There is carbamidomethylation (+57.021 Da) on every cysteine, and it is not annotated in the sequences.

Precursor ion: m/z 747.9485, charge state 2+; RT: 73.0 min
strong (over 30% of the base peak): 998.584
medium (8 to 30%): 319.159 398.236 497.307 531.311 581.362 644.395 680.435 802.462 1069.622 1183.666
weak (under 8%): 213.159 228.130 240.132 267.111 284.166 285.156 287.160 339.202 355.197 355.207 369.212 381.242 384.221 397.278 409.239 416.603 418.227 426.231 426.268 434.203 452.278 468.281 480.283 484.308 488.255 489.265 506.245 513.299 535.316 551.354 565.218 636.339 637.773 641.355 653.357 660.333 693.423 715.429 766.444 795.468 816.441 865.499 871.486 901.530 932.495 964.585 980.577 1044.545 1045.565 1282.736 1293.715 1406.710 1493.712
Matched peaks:
  319.16 y3
  418.23 y4
  531.31 y5
  644.40 y6
  715.43 y7
  802.46 y8
  901.53 y9
  998.58 y10
  1069.62 y11
  535.32 y11++
  1183.67 y12
  1282.74 y13
  213.16 b2
  426.27 b4
  497.31 b5
  693.42 b7
  964.59 b10
  513.30 y5-H2O
  980.58 y10-H2O
  409.24 b4-NH3
  480.28 b5-NH3
  285.16 internal VNA
  355.20 internal APVS
  397.28 internal AILV
  398.24 internal LVNA
  468.28 internal PVSAI
  581.36 internal PVSAIL
Peptide: VLVNAPVSAILVDGK
Assignment confidence: confident
Modified residues: none
Mass error: +0.5 ppm
Intensity explained: 75%
Backbone bonds with an ion: 11 of 14
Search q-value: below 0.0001
Source protein: All-trans-retinol 13,14-reductase (LOC113052883, A0A6P6KLE2)
Protein positions: 308-322
Neutral mass: 1493.882 Da
Residues the ladder does not order: V1-L2, D13-K15

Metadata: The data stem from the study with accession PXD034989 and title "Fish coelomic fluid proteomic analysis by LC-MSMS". The protease used was trypsin. Spectra were acquired on timsTOF Pro.